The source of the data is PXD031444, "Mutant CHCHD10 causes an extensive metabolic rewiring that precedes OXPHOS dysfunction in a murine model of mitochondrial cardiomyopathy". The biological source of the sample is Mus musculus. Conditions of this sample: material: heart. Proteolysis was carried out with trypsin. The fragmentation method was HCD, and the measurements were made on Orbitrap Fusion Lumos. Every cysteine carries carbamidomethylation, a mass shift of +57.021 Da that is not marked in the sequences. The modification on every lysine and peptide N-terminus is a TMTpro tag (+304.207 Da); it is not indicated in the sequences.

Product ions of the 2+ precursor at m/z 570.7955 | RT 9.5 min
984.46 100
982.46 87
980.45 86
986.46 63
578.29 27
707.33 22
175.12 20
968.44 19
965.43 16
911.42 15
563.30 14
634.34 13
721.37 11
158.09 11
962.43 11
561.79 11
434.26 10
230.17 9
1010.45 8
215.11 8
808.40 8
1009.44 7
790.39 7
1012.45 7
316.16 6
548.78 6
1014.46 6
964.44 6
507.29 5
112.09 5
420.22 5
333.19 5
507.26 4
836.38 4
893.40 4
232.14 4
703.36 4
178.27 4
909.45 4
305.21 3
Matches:
1) EEASSTGR - 99%
Mods: only the fixed ones
Formula: C39[13C]7H78N12[15N]2O19
Error: +1.9 ppm
Share of listed intensity explained: 30%
Bonds covered: 7 of 7
Stretches of unproven order: none
Interpreted peaks: 175.12 (y1), 232.14 (y2), 333.19 (y3), 420.22 (y4), 578.29 (y6), 707.33 (y7), 434.26 (b1), 563.30 (b2), 634.34 (b3), 721.37 (b4), 808.40 (b5), 909.45 (b6), 158.09 (y1-NH3), 215.11 (y2-NH3), 316.16 (y3-NH3), 703.36 (b4-H2O), 790.39 (b5-H2O), 561.79 (precursor-H2O++), 112.09 (Imm-R-NH3), 305.21 (cleaved tag)